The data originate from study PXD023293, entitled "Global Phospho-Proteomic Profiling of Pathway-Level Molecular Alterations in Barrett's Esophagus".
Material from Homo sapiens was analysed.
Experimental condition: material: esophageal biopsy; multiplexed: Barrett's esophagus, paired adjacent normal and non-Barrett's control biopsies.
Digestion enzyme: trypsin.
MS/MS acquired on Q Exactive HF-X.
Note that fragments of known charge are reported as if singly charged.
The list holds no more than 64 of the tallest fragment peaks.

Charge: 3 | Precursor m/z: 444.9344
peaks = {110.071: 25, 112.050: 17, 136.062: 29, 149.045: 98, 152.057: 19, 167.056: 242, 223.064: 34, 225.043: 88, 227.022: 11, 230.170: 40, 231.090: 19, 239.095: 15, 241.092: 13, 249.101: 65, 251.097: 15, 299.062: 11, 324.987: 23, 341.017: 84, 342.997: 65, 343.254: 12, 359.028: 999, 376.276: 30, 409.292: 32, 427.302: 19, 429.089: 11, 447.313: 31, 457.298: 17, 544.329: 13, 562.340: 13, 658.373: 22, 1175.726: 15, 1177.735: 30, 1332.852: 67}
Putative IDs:
- (+229.16)-LNSNLDAK(+229.16) [90%]
Mods: a TMT 6/10/11-plex tag on the N-terminus and a TMT 6/10/11-plex tag on K8
Precursor mass error: -0.1 ppm
Matched intensity: 8%
Bond coverage: 7 of 7
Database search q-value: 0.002
Order not fixed by the main ion series: none
Peaks accounted for: 376.276 y1, 447.313 y2, 562.340 y3, 343.254 b1, 457.298 b2, 544.329 b3, 658.373 b4, 230.170 tag ion